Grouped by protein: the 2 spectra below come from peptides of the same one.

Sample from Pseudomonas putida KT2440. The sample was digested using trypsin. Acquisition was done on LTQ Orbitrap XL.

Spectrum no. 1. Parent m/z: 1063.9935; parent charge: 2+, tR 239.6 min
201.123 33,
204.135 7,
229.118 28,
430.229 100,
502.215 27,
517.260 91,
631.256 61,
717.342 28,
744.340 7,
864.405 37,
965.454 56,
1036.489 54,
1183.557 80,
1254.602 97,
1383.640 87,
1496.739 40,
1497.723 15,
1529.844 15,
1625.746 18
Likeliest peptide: DLSDAELEAFATFAESPEGK
Certainty: confident, 99%
Peak identities:
430.229 y4
1254.602 y12
517.260 y5
1383.640 y13
1183.557 y11
631.256 b6
965.454 y9
1036.489 y10
1496.739 y14
864.405 y8
201.123 a2
229.118 b2
717.342 y7
502.215 b5
1625.746 y15
744.340 b7
204.135 y2

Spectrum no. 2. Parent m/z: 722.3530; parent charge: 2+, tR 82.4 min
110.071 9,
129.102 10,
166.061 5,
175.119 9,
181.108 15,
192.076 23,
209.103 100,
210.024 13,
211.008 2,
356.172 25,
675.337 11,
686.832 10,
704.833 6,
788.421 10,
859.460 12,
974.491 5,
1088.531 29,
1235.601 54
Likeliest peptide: AHFNDALTAAQER
Certainty: confident, 99%
Peak identities:
209.103 b2
1235.601 y11
1088.531 y10
356.172 b3
181.108 a2
859.460 y8
675.337 y6
686.832 y12^2
788.421 y7
175.119 y1
110.071 imm H
974.491 y9

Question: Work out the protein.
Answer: DUF2059 domain-containing protein (PP_5160, Q88CM0).

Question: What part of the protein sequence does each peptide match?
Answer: AHFNDALTAAQER (36-48), DLSDAELEAFATFAESPEGK (207-226).

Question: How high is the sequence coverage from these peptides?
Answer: Coverage = 33/250 residues = 13%.